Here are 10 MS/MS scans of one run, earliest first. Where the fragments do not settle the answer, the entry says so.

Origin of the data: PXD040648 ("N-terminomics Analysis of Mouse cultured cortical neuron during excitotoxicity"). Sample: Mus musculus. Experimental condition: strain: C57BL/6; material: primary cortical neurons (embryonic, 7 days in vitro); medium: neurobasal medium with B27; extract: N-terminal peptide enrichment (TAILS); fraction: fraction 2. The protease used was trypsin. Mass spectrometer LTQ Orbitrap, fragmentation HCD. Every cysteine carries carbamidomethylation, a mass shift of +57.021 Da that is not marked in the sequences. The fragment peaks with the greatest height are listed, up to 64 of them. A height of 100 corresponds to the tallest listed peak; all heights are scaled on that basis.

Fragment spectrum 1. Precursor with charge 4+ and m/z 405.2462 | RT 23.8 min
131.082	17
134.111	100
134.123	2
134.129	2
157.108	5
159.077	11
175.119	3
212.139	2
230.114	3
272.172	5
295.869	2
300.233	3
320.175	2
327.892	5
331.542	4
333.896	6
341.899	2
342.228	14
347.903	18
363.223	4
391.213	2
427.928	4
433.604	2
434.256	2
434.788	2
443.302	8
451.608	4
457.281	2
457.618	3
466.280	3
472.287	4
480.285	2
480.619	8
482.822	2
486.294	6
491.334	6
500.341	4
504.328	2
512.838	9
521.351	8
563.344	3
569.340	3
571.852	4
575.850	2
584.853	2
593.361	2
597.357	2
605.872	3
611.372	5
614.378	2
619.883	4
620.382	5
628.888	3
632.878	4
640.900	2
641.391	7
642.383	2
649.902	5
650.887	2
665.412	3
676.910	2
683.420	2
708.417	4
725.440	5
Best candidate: [Dimethyl:2H(4)]-ESAAADK[Dimethyl:2H(4)]RPTVRPR
Match confidence: 90%
Alternative assignments: none
Modifications: a deuterated dimethyl label on the N-terminus and a deuterated dimethyl label on K7
Molecular formula: C68H112[2H]8N24O21
Theoretical neutral mass: 1616.9562 Da
Explained intensity: 62%
Bond coverage: 8 of 13
Fragment matches:
131.082	17	internal SA-CO
134.111	100	a1
134.123	2	?
134.129	2	?
157.108	5	y1-H2O
159.077	11	internal SA
175.119	3	y1
212.139	2	?
230.114	3	internal SAA
272.172	5	y2
295.869	2	?
300.233	3	?
320.175	2	b3
327.892	5	?
331.542	4	?
333.896	6	?
341.899	2	?
342.228	14	?
347.903	18	y8^3
363.223	4	y6^2
391.213	2	b4
427.928	4	?
433.604	2	y11^3
434.256	2	?
434.788	2	?
443.302	8	?
451.608	4	?
457.281	2	y12^3
457.618	3	y12^3 iso1
466.280	3	?
472.287	4	?
480.285	2	?
480.619	8	?
482.822	2	?
486.294	6	y13^3
491.334	6	?
500.341	4	?
504.328	2	?
512.838	9	y8-NH3^2
521.351	8	y8^2
563.344	3	?
569.340	3	?
571.852	4	?
575.850	2	?
584.853	2	?
593.361	2	?
597.357	2	?
605.872	3	y10-NH3^2
611.372	5	?
614.378	2	y10^2
619.883	4	?
620.382	5	?
628.888	3	?
632.878	4	?
640.900	2	y11-H2O^2
641.391	7	y11-NH3^2
642.383	2	?
649.902	5	y11^2
650.887	2	?
665.412	3	?
676.910	2	y12-NH3^2
683.420	2	?
708.417	4	y6-NH3
725.440	5	y6

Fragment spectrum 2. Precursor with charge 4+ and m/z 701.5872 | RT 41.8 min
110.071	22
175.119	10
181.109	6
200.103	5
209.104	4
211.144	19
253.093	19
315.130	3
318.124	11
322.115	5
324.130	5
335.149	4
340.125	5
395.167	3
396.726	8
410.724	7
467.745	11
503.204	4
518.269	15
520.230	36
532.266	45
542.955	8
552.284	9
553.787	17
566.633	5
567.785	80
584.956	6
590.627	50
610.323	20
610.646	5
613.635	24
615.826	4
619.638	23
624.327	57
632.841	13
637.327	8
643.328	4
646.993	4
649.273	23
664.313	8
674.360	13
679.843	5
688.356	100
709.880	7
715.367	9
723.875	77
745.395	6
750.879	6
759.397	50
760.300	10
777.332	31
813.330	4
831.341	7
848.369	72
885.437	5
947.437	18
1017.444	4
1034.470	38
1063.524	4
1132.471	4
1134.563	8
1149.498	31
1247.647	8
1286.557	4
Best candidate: AK[Dimethyl]CFEK[Dimethyl]NEAIQAAHDSVAQEGQCR
Match confidence: 85%
Alternative assignments: none
Modifications: dimethylation on K2 and dimethylation on K6
Molecular formula: C116H187N37O40S2
Theoretical neutral mass: 2802.3177 Da
Explained intensity: 85%
Bond coverage: 18 of 23
Fragment matches:
110.071	22	H immonium
175.119	10	y1
181.109	6	internal AH-CO
200.103	5	internal QA
209.104	4	internal AH
211.144	19	b2-NH3
253.093	19	internal HD
315.130	3	internal NEA
318.124	11	y2-NH3
322.115	5	internal HDS-H2O
324.130	5	internal AHD
335.149	4	y2
340.125	5	internal HDS
395.167	3	internal AAHD
396.726	8	?
410.724	7	b6^2
467.745	11	b7^2
503.204	4	y4-NH3
518.269	15	?
520.230	36	y4
532.266	45	b8^2
542.955	8	?
552.284	9	b14^3
553.787	17	?
566.633	5	?
567.785	80	b9^2
584.956	6	?
590.627	50	b15^3
610.323	20	?
610.646	5	?
613.635	24	?
615.826	4	?
619.638	23	b16^3
624.327	57	b10^2
632.841	13	?
637.327	8	?
643.328	4	?
646.993	4	?
649.273	23	y5
664.313	8	b5
674.360	13	?
679.843	5	b11-NH3^2
688.356	100	b11^2
709.880	7	?
715.367	9	b12-NH3^2
723.875	77	b12^2
745.395	6	?
750.879	6	b13-NH3^2
759.397	50	b13^2
760.300	10	y6-NH3
777.332	31	y6
813.330	4	?
831.341	7	y7-NH3
848.369	72	y7
885.437	5	b15^2
947.437	18	y8
1017.444	4	y9-NH3
1034.470	38	y9
1063.524	4	b8
1132.471	4	y10-NH3
1134.563	8	b9
1149.498	31	y10
1247.647	8	b10
1286.557	4	y11

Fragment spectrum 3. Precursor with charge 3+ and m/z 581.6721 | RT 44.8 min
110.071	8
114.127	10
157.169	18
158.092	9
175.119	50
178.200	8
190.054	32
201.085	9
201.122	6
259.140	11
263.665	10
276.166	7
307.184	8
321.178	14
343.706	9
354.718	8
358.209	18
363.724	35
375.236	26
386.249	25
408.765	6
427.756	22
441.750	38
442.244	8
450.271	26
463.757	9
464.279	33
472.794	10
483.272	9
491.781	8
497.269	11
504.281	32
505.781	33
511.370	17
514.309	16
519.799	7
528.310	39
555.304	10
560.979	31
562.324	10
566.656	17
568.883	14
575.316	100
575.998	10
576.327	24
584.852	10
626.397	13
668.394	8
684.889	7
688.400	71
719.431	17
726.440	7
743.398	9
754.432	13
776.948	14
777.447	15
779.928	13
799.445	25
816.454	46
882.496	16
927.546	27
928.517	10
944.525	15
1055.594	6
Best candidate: [Dimethyl]-K[Dimethyl]EK[Dimethyl]ESLQQLAEVTR
Match confidence: 90%
Alternative assignments: none
Modifications: dimethylation on the N-terminus, dimethylation on K1 and dimethylation on K3
Molecular formula: C76H135N21O25
Theoretical neutral mass: 1741.9938 Da
Explained intensity: 51%
Bond coverage: 10 of 13
Fragment matches:
110.071	8	?
114.127	10	?
157.169	18	a1
158.092	9	y1-NH3
175.119	50	y1
178.200	8	?
190.054	32	?
201.085	9	internal AE
201.122	6	internal SL
259.140	11	y2-NH3
263.665	10	?
276.166	7	y2
307.184	8	?
321.178	14	?
343.706	9	b5^2
354.718	8	?
358.209	18	y3-NH3
363.724	35	?
375.236	26	y3
386.249	25	?
408.765	6	?
427.756	22	?
441.750	38	?
442.244	8	?
450.271	26	?
463.757	9	y8-H2O^2
464.279	33	b7^2
472.794	10	?
483.272	9	?
491.781	8	?
497.269	11	?
504.281	32	y4
505.781	33	?
511.370	17	?
514.309	16	?
519.799	7	b8-NH3^2
528.310	39	b8^2
555.304	10	?
560.979	31	?
562.324	10	?
566.656	17	?
568.883	14	?
575.316	100	y5
575.998	10	p-NH3^3
576.327	24	?
584.852	10	b9^2
626.397	13	?
668.394	8	b5-H2O
684.889	7	b11^2
688.400	71	y6
719.431	17	?
726.440	7	?
743.398	9	?
754.432	13	?
776.948	14	?
777.447	15	?
779.928	13	y13^2
799.445	25	y7-NH3
816.454	46	y7
882.496	16	?
927.546	27	b7
928.517	10	?
944.525	15	y8
1055.594	6	b8

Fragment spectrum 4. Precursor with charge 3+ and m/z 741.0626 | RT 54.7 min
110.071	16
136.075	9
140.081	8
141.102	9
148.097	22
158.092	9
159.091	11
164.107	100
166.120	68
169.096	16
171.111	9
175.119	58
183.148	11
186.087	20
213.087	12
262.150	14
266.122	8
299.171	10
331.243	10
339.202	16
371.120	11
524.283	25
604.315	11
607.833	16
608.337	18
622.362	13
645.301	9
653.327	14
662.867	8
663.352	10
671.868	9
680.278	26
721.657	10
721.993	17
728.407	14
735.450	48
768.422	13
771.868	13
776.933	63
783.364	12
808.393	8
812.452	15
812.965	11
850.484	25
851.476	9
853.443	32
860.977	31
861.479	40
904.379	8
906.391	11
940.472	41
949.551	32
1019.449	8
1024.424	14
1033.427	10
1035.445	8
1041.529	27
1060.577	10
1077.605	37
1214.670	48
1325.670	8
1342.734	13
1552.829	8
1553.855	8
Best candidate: LGQSDPAPLQHQVDIYQK[Dimethyl]R
Match confidence: 90%
Alternative assignments: none
Modifications: dimethylation on K18
Molecular formula: C98H157N29O30
Theoretical neutral mass: 2220.1651 Da
Explained intensity: 54%
Bond coverage: 15 of 18
Fragment matches:
110.071	16	H immonium
136.075	9	Y immonium
140.081	8	?
141.102	9	internal PA-CO
148.097	22	?
158.092	9	y1-NH3
159.091	11	?
164.107	100	?
166.120	68	?
169.096	16	internal PA
171.111	9	b2
175.119	58	y1
183.148	11	?
186.087	20	internal GQ
213.087	12	internal DP
262.150	14	?
266.122	8	?
299.171	10	b3
331.243	10	y2
339.202	16	internal PLQ
371.120	11	?
524.283	25	?
604.315	11	?
607.833	16	y9^2
608.337	18	y9^2 iso1
622.362	13	y4
645.301	9	?
653.327	14	?
662.867	8	y10-H2O^2
663.352	10	y10-NH3^2
671.868	9	y10^2
680.278	26	?
721.657	10	?
721.993	17	?
728.407	14	y11^2
735.450	48	y5
768.422	13	y12-NH3^2
771.868	13	?
776.933	63	y12^2
783.364	12	?
808.393	8	?
812.452	15	y13^2
812.965	11	?
850.484	25	y6
851.476	9	?
853.443	32	?
860.977	31	y14^2
861.479	40	y14^2 iso1
904.379	8	?
906.391	11	?
940.472	41	?
949.551	32	y7
1019.449	8	?
1024.424	14	?
1033.427	10	?
1035.445	8	?
1041.529	27	?
1060.577	10	y8-NH3
1077.605	37	y8
1214.670	48	y9
1325.670	8	y10-NH3
1342.734	13	y10
1552.829	8	y12
1553.855	8	?

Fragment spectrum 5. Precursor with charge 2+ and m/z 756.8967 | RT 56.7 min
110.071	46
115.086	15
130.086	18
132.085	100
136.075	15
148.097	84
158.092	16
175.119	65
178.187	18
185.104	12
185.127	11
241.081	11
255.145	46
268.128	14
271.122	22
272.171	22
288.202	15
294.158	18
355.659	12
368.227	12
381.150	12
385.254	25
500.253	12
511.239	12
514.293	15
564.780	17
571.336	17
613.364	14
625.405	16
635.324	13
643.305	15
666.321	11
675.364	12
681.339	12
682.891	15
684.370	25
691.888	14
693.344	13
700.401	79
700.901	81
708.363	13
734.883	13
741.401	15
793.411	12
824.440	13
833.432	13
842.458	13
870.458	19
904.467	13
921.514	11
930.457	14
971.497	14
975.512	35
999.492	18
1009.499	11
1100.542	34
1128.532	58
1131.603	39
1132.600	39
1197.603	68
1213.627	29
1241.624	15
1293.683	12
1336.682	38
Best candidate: MR[Dimethyl]GPLGTEEELPR
Match confidence: 85%
Alternative assignments: none
Modifications: dimethylation on R2
Molecular formula: C64H109N19O21S
Theoretical neutral mass: 1511.7766 Da
Explained intensity: 34%
Bond coverage: 8 of 12
Fragment matches:
110.071	46	?
115.086	15	?
130.086	18	?
132.085	100	?
136.075	15	?
148.097	84	?
158.092	16	y1-NH3
175.119	65	y1
178.187	18	?
185.104	12	?
185.127	11	?
241.081	11	?
255.145	46	y2-NH3
268.128	14	?
271.122	22	?
272.171	22	y2
288.202	15	?
294.158	18	?
355.659	12	?
368.227	12	y3-NH3
381.150	12	?
385.254	25	y3
500.253	12	b9^2
511.239	12	?
514.293	15	y4
564.780	17	b10^2
571.336	17	?
613.364	14	?
625.405	16	?
635.324	13	?
643.305	15	?
666.321	11	?
675.364	12	?
681.339	12	?
682.891	15	?
684.370	25	?
691.888	14	?
693.344	13	?
700.401	79	?
700.901	81	?
708.363	13	?
734.883	13	?
741.401	15	b7
793.411	12	?
824.440	13	?
833.432	13	?
842.458	13	a8
870.458	19	b8
904.467	13	?
921.514	11	?
930.457	14	y8
971.497	14	a9
975.512	35	?
999.492	18	b9
1009.499	11	?
1100.542	34	a10
1128.532	58	b10
1131.603	39	?
1132.600	39	?
1197.603	68	y11
1213.627	29	a11
1241.624	15	b11
1293.683	12	?
1336.682	38	?

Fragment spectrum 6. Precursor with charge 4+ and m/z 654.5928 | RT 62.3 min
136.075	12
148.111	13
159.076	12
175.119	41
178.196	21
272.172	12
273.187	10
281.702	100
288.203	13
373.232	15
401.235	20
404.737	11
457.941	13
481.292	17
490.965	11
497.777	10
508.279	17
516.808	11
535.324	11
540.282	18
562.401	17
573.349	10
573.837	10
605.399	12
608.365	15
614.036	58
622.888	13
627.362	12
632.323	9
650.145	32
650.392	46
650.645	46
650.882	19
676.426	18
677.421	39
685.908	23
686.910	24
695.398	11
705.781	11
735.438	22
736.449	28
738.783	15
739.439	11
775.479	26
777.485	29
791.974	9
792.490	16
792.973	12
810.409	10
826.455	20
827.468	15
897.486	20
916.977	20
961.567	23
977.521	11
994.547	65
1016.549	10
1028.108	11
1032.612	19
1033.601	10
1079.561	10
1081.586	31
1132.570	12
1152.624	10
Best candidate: [Dimethyl:2H(4)]-M[Oxidation]K[Dimethyl:2H(4)]PPAACAGDVVDAASPASTVNHLR
Match confidence: 40%
Alternative assignments: none
Fragment matches:
136.075	12	?
148.111	13	?
159.076	12	?
175.119	41	y1
178.196	21	?
272.172	12	?
273.187	10	?
281.702	100	?
288.203	13	y2
373.232	15	?
401.235	20	?
404.737	11	?
457.941	13	?
481.292	17	?
490.965	11	?
497.777	10	y9^2
508.279	17	?
516.808	11	?
535.324	11	?
540.282	18	b10^2
562.401	17	?
573.349	10	?
573.837	10	?
605.399	12	b5
608.365	15	?
614.036	58	?
622.888	13	?
627.362	12	?
632.323	9	?
650.145	32	?
650.392	46	?
650.645	46	?
650.882	19	?
676.426	18	b6
677.421	39	?
685.908	23	?
686.910	24	?
695.398	11	?
705.781	11	?
735.438	22	?
736.449	28	?
738.783	15	?
739.439	11	?
775.479	26	?
777.485	29	?
791.974	9	?
792.490	16	?
792.973	12	?
810.409	10	?
826.455	20	y7
827.468	15	?
897.486	20	y8
916.977	20	?
961.567	23	?
977.521	11	y9-NH3
994.547	65	y9
1016.549	10	?
1028.108	11	?
1032.612	19	?
1033.601	10	?
1079.561	10	b10
1081.586	31	y10
1132.570	12	?
1152.624	10	y11

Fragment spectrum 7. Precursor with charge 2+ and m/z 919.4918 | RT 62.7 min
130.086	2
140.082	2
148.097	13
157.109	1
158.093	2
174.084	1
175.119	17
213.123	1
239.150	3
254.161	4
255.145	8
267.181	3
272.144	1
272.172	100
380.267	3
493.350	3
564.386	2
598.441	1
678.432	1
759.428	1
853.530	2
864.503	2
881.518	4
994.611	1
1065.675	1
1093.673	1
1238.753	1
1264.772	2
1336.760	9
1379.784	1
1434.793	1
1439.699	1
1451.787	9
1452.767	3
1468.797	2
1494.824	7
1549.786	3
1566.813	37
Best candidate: [Dimethyl]-VRILANGEIVQDDDPR
Match confidence: 40%
Alternative assignments: none
Fragment matches:
130.086	2	?
140.082	2	?
148.097	13	?
157.109	1	y1-H2O
158.093	2	y1-NH3
174.084	1	?
175.119	17	y1
213.123	1	?
239.150	3	?
254.161	4	y2-H2O
255.145	8	y2-NH3
267.181	3	b2-NH3
272.144	1	?
272.172	100	y2
380.267	3	b3-NH3
493.350	3	b4-NH3
564.386	2	b5-NH3
598.441	1	?
678.432	1	b6-NH3
759.428	1	?
853.530	2	a8
864.503	2	?
881.518	4	b8
994.611	1	b9
1065.675	1	a10
1093.673	1	b10
1238.753	1	?
1264.772	2	?
1336.760	9	b12
1379.784	1	?
1434.793	1	?
1439.699	1	?
1451.787	9	b13
1452.767	3	?
1468.797	2	?
1494.824	7	?
1549.786	3	b14-NH3
1566.813	37	b14

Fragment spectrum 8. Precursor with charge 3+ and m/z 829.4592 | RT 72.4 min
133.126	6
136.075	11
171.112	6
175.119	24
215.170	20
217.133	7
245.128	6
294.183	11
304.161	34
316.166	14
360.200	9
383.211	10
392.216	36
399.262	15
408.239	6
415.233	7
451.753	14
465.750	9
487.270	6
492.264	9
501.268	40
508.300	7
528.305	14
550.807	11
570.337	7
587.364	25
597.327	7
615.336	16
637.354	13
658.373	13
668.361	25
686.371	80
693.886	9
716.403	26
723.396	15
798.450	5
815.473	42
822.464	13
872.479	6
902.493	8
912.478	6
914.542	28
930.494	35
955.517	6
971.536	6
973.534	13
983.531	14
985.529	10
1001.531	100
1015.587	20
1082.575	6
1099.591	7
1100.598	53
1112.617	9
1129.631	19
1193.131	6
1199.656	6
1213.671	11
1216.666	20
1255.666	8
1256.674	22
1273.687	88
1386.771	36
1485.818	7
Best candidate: ELK[Dimethyl]ESAPFAVIGSNTVVEAK[Dimethyl]GQR
Match confidence: 85%
Alternative assignments: none
Modifications: dimethylation on K3 and dimethylation on K20
Molecular formula: C110H184N30O35
Theoretical neutral mass: 2485.3540 Da
Explained intensity: 85%
Bond coverage: 18 of 22
Fragment matches:
133.126	6	?
136.075	11	?
171.112	6	internal AV
175.119	24	y1
215.170	20	?
217.133	7	internal PF-CO
245.128	6	internal PF
294.183	11	y5^2
304.161	34	?
316.166	14	internal APF
360.200	9	y3
383.211	10	b7-H2O^2
392.216	36	b7^2
399.262	15	b3
408.239	6	y7^2
415.233	7	internal PFAV
451.753	14	?
465.750	9	b8^2
487.270	6	?
492.264	9	b9-H2O^2
501.268	40	b9^2
508.300	7	y9^2
528.305	14	b4
550.807	11	b10^2
570.337	7	y5-NH3
587.364	25	y5
597.327	7	b5-H2O
615.336	16	b5
637.354	13	y12^2
658.373	13	a6
668.361	25	b6-H2O
686.371	80	b6
693.886	9	y13^2
716.403	26	y6
723.396	15	?
798.450	5	y7-NH3
815.473	42	y7
822.464	13	?
872.479	6	?
902.493	8	a8
912.478	6	b8-H2O
914.542	28	y8
930.494	35	b8
955.517	6	?
971.536	6	?
973.534	13	a9
983.531	14	b9-H2O
985.529	10	?
1001.531	100	b9
1015.587	20	y9
1082.575	6	?
1099.591	7	?
1100.598	53	b10
1112.617	9	y10-NH3
1129.631	19	y10
1193.131	6	?
1199.656	6	?
1213.671	11	b11
1216.666	20	y11
1255.666	8	y12-H2O
1256.674	22	y12-NH3
1273.687	88	y12
1386.771	36	y13
1485.818	7	?

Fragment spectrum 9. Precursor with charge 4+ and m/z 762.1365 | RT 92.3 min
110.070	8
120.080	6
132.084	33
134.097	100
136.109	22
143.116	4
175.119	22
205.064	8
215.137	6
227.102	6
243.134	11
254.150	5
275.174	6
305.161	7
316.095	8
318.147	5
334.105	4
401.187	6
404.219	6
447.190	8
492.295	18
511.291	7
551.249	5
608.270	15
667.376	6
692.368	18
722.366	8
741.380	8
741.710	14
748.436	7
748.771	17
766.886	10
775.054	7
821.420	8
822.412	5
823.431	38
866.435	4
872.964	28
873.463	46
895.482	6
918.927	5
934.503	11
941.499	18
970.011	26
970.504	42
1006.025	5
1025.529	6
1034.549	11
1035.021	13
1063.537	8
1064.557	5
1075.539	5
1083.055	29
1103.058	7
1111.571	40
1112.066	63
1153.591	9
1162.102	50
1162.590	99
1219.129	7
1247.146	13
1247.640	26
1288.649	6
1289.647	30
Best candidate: [Dimethyl:2H(4)]-M[Oxidation]LEMGITGPEGHVLSRPEELEAEAVFR
Match confidence: 70%
Alternative assignments: [Dimethyl:2H(4)]-MLEM[Oxidation]GITGPEGHVLSRPEELEAEAVFR (20%)
Positional isomers that this scan does not fully resolve.
Fragment matches, taking the likeliest candidate:
110.070	8	H immonium
120.080	6	F immonium
132.084	33	?
134.097	100	?
136.109	22	?
143.116	4	?
175.119	22	y1
205.064	8	?
215.137	6	internal IT
227.102	6	internal PE
243.134	11	internal LE
254.150	5	?
275.174	6	b2-H2O
305.161	7	y2-NH3
316.095	8	?
318.147	5	?
334.105	4	?
401.187	6	?
404.219	6	b3-H2O
447.190	8	?
492.295	18	y4
511.291	7	?
551.249	5	?
608.270	15	?
667.376	6	?
692.368	18	y6
722.366	8	y19^3
741.380	8	y20^3
741.710	14	y20^3 iso1
748.436	7	?
748.771	17	?
766.886	10	y13^2
775.054	7	y21^3
821.420	8	y7
822.412	5	?
823.431	38	y14^2
866.435	4	?
872.964	28	y15^2
873.463	46	y15^2 iso1
895.482	6	?
918.927	5	?
934.503	11	y8
941.499	18	y16^2
970.011	26	y17^2
970.504	42	y17^2 iso1
1006.025	5	?
1025.529	6	y18-H2O^2
1034.549	11	?
1035.021	13	?
1063.537	8	y9
1064.557	5	?
1075.539	5	?
1083.055	29	y19^2
1103.058	7	y20-NH3^2
1111.571	40	y20^2
1112.066	63	y20^2 iso1
1153.591	9	y21-NH3^2
1162.102	50	y21^2
1162.590	99	?
1219.129	7	?
1247.146	13	y23^2
1247.640	26	y23^2 iso1
1288.649	6	?
1289.647	30	y11

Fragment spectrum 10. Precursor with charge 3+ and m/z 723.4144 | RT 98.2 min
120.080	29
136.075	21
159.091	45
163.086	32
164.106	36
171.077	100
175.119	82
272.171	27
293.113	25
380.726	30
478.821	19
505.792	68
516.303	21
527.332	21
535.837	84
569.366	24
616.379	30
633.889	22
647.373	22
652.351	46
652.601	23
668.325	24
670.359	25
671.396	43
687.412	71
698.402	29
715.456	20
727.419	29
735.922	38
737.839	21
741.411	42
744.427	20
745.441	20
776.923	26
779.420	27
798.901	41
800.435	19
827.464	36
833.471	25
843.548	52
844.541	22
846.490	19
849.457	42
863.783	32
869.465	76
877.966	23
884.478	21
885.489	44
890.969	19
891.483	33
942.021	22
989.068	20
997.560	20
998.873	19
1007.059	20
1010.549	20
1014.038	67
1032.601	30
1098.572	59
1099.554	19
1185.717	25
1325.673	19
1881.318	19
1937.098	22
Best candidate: K[Dimethyl]ELGLEEGVDNLK[Dimethyl]ALIQSR
Match confidence: 90%
Alternative assignments: none
Modifications: dimethylation on K1 and dimethylation on K13
Molecular formula: C95H166N26O31
Theoretical neutral mass: 2167.2212 Da
Explained intensity: 42%
Bond coverage: 14 of 18
Fragment matches:
120.080	29	?
136.075	21	?
159.091	45	?
163.086	32	?
164.106	36	?
171.077	100	?
175.119	82	y1
272.171	27	?
293.113	25	?
380.726	30	?
478.821	19	y8^2
505.792	68	?
516.303	21	?
527.332	21	y9-NH3^2
535.837	84	y9^2
569.366	24	b5
616.379	30	y5
633.889	22	y11-H2O^2
647.373	22	?
652.351	46	?
652.601	23	?
668.325	24	?
670.359	25	?
671.396	43	y12^2
687.412	71	y6
698.402	29	b6
715.456	20	?
727.419	29	?
735.922	38	y13^2
737.839	21	?
741.411	42	b13^2
744.427	20	?
745.441	20	?
776.923	26	b14^2
779.420	27	?
798.901	41	?
800.435	19	y14^2
827.464	36	b7
833.471	25	b15^2
843.548	52	y7
844.541	22	?
846.490	19	?
849.457	42	?
863.783	32	?
869.465	76	?
877.966	23	?
884.478	21	b8
885.489	44	y16^2
890.969	19	?
891.483	33	?
942.021	22	y17^2
989.068	20	b18-NH3^2
997.560	20	b18^2
998.873	19	?
1007.059	20	?
1010.549	20	?
1014.038	67	?
1032.601	30	?
1098.572	59	b10
1099.554	19	?
1185.717	25	y10
1325.673	19	b12
1881.318	19	?
1937.098	22	?